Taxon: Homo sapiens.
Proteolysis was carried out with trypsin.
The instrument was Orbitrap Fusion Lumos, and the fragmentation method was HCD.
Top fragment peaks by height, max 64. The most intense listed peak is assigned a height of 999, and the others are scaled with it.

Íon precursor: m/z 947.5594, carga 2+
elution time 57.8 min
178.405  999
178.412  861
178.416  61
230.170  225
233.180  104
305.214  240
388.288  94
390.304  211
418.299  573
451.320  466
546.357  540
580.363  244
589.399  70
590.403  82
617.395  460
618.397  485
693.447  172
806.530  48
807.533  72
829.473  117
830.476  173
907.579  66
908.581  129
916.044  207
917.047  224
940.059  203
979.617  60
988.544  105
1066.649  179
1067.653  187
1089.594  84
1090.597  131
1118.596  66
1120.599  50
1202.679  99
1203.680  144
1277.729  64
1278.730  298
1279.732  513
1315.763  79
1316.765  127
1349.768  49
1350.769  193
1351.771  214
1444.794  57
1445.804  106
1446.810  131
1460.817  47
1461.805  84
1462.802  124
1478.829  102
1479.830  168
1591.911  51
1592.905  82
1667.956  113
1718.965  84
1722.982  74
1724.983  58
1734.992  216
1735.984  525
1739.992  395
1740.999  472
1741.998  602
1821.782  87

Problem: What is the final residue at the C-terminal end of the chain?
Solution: K, lysine.

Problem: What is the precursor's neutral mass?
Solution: 1893.104 Da, calculated as (m/z − 1.00728) × 2.

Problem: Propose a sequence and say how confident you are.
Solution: (+304.21)-LQAPDSATLLEK(+304.21)
ID confidence: secure

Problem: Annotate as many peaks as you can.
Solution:
* 451.320 = y1 +K(+304.21)
* 580.363 = y2 +E
* 693.447 = y3 +L
* 806.530 = y4 +L
* 907.579 = y5 +T
* 1277.729 = y9
* 418.299 = b1 +(+304.21)-L
* 546.357 = b2 +Q
* 617.395 = b3 +A
* 829.473 = b5 +PD
* 390.304 = a1
* 589.399 = a3
* 305.214 = intact tag

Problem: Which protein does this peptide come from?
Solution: PHD finger protein 23 (PHF23, Q9BUL5), residues 119 to 130.

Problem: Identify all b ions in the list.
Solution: b1, b2, b3 and b5.